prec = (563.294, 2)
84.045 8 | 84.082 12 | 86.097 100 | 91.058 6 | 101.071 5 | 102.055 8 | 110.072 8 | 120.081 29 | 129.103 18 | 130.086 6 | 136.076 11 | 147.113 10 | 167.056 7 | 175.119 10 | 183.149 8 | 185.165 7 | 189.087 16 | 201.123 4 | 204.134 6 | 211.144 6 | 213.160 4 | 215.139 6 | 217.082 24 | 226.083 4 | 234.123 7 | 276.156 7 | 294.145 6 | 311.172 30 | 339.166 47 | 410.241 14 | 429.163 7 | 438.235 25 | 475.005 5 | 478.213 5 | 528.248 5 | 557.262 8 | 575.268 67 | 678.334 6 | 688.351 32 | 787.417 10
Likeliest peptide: [Gln->pyro-Glu]-QNIVLPSDEK [0.99]
Mods: cyclisation to pyroglutamate on the N-terminus; Theoretical neutral mass: 1124.5714 Da; Bonds covered: 7 of 9; Protein's organism: Homo sapiens; Residues whose order the peaks leave open: Q1-N2, S7-D8
Annotation:
  84.045 a(1)
  84.082 imm. K-17
  86.097 imm. L/I
  101.071 imm. Q
  102.055 imm. E
  129.103 y(1)-18
  130.086 y(1)-17
  147.113 y(1)
  183.149 internal LP-28
  185.165 internal IV-28
  211.144 internal LP
  213.160 internal IV
  226.083 b(2)
  276.156 y(2)
  311.172 a(3)
  339.166 b(3)
  410.241 a(4)
  429.163 internal PSDE
  438.235 b(4)
  478.213 y(4)
  557.262 y(5)-18
  575.268 y(5)
  688.351 y(6)
  787.417 y(7)

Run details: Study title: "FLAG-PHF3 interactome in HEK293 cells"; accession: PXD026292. Source organism: Homo sapiens. Recorded for this sample: strain: HEK293T; material: cells (anti-FLAG immunoprecipitate); time: 48 h after transfection. The sample was digested using trypsin. Tandem mass spectra were obtained on Q Exactive by means of HCD fragmentation.